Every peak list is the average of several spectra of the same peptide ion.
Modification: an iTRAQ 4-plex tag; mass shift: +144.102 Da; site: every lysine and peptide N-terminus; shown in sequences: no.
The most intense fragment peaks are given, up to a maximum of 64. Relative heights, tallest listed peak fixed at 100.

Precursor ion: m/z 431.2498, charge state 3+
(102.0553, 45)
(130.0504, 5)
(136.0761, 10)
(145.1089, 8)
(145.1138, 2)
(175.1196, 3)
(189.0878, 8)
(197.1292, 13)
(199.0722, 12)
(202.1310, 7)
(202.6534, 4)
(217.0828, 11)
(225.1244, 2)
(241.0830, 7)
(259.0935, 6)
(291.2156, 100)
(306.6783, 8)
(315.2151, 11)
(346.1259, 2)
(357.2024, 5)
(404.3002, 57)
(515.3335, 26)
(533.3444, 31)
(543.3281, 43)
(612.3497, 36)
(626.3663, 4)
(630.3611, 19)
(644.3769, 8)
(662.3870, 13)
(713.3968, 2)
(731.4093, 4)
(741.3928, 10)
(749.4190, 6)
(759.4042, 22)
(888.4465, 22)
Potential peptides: {"GLDISEEIK": 0.99}
Theoretical neutral mass: 1290.7275 Da | Protein's organism: Plasmodium falciparum
Identified fragments:
102.0553 imm(E)
145.1089 intact tag
189.0878 int(SE-CO)
199.0722 int(SE-H2O)
202.1310 b1
202.6534 y2++
217.0828 int(SE)
241.0830 int(EE-H2O)
259.0935 int(EE)
291.2156 y1
315.2151 b2
346.1259 int(SEE)
404.3002 y2
515.3335 y3-H2O
533.3444 y3
543.3281 b4
612.3497 b5-H2O
630.3611 b5
644.3769 y4-H2O
662.3870 y4
731.4093 y5-H2O
741.3928 b6-H2O
749.4190 y5
759.4042 b6
888.4465 b7

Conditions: The analysed material came from Plasmodium falciparum. Fragment ions were generated by HCD.